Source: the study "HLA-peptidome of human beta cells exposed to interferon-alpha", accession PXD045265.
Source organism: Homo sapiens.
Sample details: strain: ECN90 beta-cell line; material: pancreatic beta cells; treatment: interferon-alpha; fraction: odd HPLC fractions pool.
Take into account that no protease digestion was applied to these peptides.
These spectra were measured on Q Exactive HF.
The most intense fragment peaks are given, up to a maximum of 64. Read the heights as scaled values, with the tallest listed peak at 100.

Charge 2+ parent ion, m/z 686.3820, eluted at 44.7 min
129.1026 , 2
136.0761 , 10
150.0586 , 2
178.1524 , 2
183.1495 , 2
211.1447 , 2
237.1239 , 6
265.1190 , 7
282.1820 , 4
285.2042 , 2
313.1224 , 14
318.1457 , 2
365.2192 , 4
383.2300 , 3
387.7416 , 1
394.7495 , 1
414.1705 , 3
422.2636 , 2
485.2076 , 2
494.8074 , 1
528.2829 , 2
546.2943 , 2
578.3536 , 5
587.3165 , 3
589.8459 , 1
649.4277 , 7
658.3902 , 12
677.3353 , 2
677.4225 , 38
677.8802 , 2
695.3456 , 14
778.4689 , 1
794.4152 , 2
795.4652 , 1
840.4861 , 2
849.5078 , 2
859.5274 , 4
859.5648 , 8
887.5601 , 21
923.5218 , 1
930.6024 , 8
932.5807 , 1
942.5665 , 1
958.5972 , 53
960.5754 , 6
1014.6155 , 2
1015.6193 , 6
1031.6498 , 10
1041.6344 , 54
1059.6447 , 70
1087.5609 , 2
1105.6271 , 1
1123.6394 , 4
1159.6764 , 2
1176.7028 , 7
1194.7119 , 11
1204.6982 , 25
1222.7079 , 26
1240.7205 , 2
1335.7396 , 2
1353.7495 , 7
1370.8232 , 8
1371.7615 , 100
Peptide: RKHGVVPLATYM
Certainty: 99%
Cleavages seen: 9 of 11
Observed mass: 1370.749 Da
Fragment matches:
129.1026 , 2 unknown
136.0761 , 10 imm(Y)
150.0586 , 2 y1
178.1524 , 2 unknown
183.1495 , 2 internal PL-CO
211.1447 , 2 internal PL
237.1239 , 6 internal TY-CO
265.1190 , 7 internal TY
282.1820 , 4 internal PLA
285.2042 , 2 b2
313.1224 , 14 y2
318.1457 , 2 unknown
365.2192 , 4 unknown
383.2300 , 3 internal PLAT
387.7416 , 1 b7++
394.7495 , 1 unknown
414.1705 , 3 y3
422.2636 , 2 b3
485.2076 , 2 y4
494.8074 , 1 unknown
528.2829 , 2 unknown
546.2943 , 2 internal PLATY
578.3536 , 5 b5
587.3165 , 3 unknown
589.8459 , 1 unknown
649.4277 , 7 a6
658.3902 , 12 unknown
677.3353 , 2 y6-H2O
677.4225 , 38 b6
677.8802 , 2 unknown
695.3456 , 14 y6
778.4689 , 1 unknown
794.4152 , 2 y7
795.4652 , 1 unknown
840.4861 , 2 unknown
849.5078 , 2 unknown
859.5274 , 4 unknown
859.5648 , 8 a8
887.5601 , 21 b8
923.5218 , 1 unknown
930.6024 , 8 a9
932.5807 , 1 unknown
942.5665 , 1 unknown
958.5972 , 53 b9
960.5754 , 6 unknown
1014.6155 , 2 unknown
1015.6193 , 6 unknown
1031.6498 , 10 a10
1041.6344 , 54 b10-H2O
1059.6447 , 70 b10
1087.5609 , 2 y10
1105.6271 , 1 unknown
1123.6394 , 4 unknown
1159.6764 , 2 unknown
1176.7028 , 7 unknown
1194.7119 , 11 a11
1204.6982 , 25 b11-H2O
1222.7079 , 26 b11
1240.7205 , 2 unknown
1335.7396 , 2 unknown
1353.7495 , 7 unknown
1370.8232 , 8 unknown
1371.7615 , 100 precursor